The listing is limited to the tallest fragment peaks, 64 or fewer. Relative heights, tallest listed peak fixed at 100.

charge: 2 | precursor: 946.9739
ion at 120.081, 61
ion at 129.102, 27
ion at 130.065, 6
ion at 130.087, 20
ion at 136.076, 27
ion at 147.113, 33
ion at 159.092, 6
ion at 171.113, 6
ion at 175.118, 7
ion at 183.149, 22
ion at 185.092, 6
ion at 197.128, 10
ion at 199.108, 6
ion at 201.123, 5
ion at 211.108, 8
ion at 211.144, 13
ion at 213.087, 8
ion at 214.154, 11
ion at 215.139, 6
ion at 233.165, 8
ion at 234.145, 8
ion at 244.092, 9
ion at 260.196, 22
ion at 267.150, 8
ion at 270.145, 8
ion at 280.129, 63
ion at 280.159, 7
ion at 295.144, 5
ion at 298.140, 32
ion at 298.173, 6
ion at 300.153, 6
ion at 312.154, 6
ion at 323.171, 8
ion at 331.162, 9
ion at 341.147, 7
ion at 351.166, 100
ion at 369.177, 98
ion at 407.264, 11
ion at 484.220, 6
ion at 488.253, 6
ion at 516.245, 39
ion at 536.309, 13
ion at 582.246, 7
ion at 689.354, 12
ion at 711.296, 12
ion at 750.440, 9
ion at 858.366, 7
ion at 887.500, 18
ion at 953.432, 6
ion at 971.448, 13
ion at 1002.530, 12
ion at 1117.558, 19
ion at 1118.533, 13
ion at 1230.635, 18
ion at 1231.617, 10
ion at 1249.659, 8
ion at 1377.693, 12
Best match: IN[Ammonia-loss]SAFFLDDHTLEFLK
Certainty: moderate, 75%
Other possibilities: other (very low, 25%)
Measured neutral mass: 1891.933 Da
Fragment matches:
120.08  immonium F
129.10  y1-18
130.09  y1-17
147.11  y1
197.13  internal TL-18
211.11  b2
215.14  internal TL
260.20  y2
267.15  internal FF-28
270.15  a3
280.13  b3-18
295.14  internal FF
298.14  b3
351.17  b4-18
369.18  b4
407.26  y3
488.25  a5
516.25  b5
536.31  y4
689.35  y11^2
750.44  y6
887.50  y7
1002.53  y8
1117.56  y9
1230.64  y10
1377.69  y11

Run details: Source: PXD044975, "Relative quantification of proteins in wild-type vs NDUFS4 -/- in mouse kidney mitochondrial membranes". The biological source of the sample is Mus musculus. For digestion, trypsin was used. These are HCD spectra acquired on Q Exactive HF.